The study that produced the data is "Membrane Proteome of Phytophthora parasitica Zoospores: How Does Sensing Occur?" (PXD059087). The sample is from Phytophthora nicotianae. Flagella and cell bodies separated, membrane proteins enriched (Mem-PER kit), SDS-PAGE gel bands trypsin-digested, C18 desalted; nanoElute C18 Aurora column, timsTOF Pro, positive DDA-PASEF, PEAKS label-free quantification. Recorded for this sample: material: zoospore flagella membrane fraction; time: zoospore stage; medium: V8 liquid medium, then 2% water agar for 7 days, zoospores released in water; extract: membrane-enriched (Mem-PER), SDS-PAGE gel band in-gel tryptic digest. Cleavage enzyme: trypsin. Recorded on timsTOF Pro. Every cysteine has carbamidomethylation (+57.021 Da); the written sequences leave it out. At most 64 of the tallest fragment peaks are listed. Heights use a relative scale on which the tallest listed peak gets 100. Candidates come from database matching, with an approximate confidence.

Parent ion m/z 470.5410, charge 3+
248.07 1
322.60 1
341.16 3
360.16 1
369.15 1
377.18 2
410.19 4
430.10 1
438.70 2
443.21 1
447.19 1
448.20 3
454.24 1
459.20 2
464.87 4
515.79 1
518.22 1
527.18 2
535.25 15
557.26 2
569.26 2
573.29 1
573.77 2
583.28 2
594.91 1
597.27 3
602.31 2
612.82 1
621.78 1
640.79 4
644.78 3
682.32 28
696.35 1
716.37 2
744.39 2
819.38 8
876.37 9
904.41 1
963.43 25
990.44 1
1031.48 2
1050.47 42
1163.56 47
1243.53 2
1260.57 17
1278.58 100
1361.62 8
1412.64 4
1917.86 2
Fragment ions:
* 377.18 = y3
* 535.25 = y5
* 682.32 = y6
* 819.38 = y7
* 410.19 = y7^2
* 438.70 = y8^2
* 963.43 = y9
* 1050.47 = y10
* 1163.56 = y11
* 1278.58 = y12
* 360.16 = b3
* 447.19 = b4
* 518.22 = y5-NH3
* 573.77 = y11-NH3^2
* 1260.57 = y12-H2O
* 464.87 = p-NH3^3
* 369.15 = SSGH internal
Peptide call: MDLSSGHFSASDR
Confidence in the match: 0.99
Formula: C57H88N18O22S
Precursor error: -2.1 ppm
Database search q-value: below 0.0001
Residues whose order the peaks leave open: S9-A10, S11-R13